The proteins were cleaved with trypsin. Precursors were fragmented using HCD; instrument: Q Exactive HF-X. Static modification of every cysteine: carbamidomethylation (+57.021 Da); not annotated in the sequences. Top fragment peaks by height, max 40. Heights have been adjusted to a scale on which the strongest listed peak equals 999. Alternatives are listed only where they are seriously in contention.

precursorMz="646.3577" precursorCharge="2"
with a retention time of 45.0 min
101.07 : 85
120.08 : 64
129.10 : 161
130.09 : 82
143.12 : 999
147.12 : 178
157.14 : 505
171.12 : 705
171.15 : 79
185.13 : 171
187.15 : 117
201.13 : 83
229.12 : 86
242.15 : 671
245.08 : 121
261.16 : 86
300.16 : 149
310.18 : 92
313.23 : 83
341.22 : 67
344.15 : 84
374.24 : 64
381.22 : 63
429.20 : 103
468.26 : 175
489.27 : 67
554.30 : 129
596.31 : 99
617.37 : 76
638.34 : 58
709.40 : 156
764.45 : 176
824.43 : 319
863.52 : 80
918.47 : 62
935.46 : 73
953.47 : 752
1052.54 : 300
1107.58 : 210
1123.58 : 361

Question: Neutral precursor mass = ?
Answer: Using (m/z − 1.00728) × 2, the mass is 1290.701 Da.

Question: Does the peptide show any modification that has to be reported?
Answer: No, there is none to report.

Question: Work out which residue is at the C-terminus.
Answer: K, lysine.

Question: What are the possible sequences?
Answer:
- AIDEVFKDINK | 0.99

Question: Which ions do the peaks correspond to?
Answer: 157.14 (a2) | 1107.58 (y9) | 147.12 (y1) | 764.45 (y6) | 185.13 (b2) | 129.10 (y1-18) | 300.16 (b3) | 554.30 (y9(2+)) | 429.20 (b4) | 261.16 (y2) | 344.15 (DEV internal) | 130.09 (y1-17) | 617.37 (y5) | 489.27 (y4) | 374.24 (y3) | 120.08 (Imm-F) | 918.47 (b8)
Apparently also in the isolation window: GIAVEDLQSAYK (2+), giving 171.12 (b2) | 242.15 (b3) | 310.18 (y2) | 341.22 (b4) | 381.22 (y3) | 468.26 (y4) | 596.31 (y5) | 709.40 (y6) | 824.43 (y7) | 953.47 (y8) | 1052.54 (y9) | 1123.58 (y10)